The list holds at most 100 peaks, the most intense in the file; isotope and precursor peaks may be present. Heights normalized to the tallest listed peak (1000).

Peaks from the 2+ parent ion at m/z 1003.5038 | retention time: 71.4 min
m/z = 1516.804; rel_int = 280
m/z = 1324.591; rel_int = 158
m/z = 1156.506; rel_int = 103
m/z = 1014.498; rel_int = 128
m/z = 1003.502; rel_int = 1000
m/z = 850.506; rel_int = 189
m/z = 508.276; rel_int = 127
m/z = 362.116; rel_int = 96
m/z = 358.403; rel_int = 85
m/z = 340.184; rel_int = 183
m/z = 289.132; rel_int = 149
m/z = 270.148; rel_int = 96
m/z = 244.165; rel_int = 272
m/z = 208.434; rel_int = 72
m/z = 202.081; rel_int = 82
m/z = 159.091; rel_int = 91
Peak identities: y2 +PK at 244.165; y8 at 850.506; y14 at 1516.804; b2 +SN at 202.081; b3 +C(cam) at 362.116; b10 at 1156.506; b12 +PA at 1324.591; precursor(2+) at 1003.502; int. C(cam)K at 289.132; int. PLE at 340.184; int. PAPLE at 508.276
Suggested sequence: SNC(cam)KPSTFAYPAPLEVPK
Match confidence: very likely, 90%
Chemical formula: C91H140N22O27S
Calculated mass: 2004.9979 Da
Share of listed intensity explained: 85%
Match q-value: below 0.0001
Protein: 26S proteasome non-ATPase regulatory subunit 1 (PSMD1, Q99460)
Protein positions: 804-821
Organism: Homo sapiens
Neutral mass: 2004.993 Da
Residues the ladder does not order: S1-N2, P5-Y10, P11-A12, P13-V16, P17-K18

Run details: The origin of the sample is Homo sapiens. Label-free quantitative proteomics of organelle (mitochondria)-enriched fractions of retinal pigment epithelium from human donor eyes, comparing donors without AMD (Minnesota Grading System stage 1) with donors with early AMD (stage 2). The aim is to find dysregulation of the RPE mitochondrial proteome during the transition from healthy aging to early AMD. Conditions of this sample: material: retinal pigment epithelium, organelle-enriched fraction; clinical group: early AMD (Minnesota Grading System stage 2). Proteins were digested with trypsin. Recorded on Orbitrap Fusion Lumos.